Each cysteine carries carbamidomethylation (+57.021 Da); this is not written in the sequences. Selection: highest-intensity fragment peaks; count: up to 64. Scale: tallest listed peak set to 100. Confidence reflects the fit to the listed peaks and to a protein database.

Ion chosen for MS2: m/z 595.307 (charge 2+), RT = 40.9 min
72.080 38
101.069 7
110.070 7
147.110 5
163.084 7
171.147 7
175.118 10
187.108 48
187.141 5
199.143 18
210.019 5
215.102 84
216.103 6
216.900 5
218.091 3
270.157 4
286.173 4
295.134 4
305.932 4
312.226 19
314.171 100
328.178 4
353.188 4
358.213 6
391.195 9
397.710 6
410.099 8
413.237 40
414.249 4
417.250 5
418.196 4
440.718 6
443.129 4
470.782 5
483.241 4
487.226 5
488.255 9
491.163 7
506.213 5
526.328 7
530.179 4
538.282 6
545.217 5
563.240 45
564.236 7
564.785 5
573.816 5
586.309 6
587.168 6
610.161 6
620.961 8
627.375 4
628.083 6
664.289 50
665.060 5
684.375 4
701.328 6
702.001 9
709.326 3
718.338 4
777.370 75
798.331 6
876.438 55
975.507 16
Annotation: y(1)+ +R at 175.118; y(3)+ +SE at 391.195; y(4)+ +D at 506.213; y(5)+ +G at 563.240; y(6)+ +T at 664.289; y(7)+ +L at 777.370; y(8)+ +V at 876.438; y(9)+ +V at 975.507; y(9)++ at 488.255; b(2)+ +DV at 215.102; b(3)+ +V at 314.171; b(4)+ +V at 413.237; b(5)+ +L at 526.328; b(6)+ +T at 627.375; a(2)+ at 187.108; a(3)+ at 286.173; precursor-H2O++ at 586.309; int VV-CO at 171.147; int VV at 199.143; int VVL at 312.226; imm V at 72.080
Top hit: DVVVLTGDSER
Confidence: 99%
Lower-ranked matches: -
PTMs: none; Formula: C49H84N14O20; Matched intensity: 74%; Bond coverage: 8 of 10; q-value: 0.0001; Precursor neutral mass: 1188.599 Da; Residues the ladder does not order: D1-V2, S9-E10

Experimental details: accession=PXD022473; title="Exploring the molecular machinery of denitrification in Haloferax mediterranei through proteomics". Organism: Haloferax mediterranei ATCC 33500. The digestion used trypsin. The experiment used CID for fragmentation.